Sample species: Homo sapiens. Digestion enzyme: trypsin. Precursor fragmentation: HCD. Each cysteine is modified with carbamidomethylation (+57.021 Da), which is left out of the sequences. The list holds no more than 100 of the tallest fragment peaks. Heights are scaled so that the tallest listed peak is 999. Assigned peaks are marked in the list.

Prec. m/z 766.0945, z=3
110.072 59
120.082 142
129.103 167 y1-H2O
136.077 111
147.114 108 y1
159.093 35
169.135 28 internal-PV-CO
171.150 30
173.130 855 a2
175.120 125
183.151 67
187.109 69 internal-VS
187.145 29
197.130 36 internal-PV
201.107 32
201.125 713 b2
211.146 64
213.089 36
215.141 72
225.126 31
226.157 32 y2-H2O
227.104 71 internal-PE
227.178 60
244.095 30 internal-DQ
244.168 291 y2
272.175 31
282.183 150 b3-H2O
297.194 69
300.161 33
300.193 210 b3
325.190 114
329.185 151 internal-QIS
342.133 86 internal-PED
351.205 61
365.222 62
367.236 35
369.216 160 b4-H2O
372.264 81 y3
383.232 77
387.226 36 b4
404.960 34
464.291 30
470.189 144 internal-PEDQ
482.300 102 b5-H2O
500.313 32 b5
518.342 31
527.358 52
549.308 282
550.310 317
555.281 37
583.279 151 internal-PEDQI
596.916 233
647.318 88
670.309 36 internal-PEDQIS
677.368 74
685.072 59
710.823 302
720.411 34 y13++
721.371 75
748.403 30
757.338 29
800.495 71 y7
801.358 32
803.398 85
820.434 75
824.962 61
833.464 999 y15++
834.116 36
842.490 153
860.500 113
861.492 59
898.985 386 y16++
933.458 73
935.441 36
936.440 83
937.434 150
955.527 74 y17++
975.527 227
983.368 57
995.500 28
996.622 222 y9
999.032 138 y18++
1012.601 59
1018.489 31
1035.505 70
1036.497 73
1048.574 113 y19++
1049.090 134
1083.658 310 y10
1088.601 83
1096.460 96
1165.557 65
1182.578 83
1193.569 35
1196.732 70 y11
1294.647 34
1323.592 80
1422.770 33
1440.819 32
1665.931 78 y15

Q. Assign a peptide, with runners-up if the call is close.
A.
#1 SIVSLMPEDQISPVSEVLKPK	near certain, 99%

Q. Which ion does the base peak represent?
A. m/z 833.464 is assigned as y15++, that is, the last 15 residues (PEDQISPVSEVLKPK), charge 2+.

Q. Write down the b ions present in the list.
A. b2, b3, b4 and b5.

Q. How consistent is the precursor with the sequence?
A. Referenced to the computed m/z of 766.0871, the error is +9.6 ppm.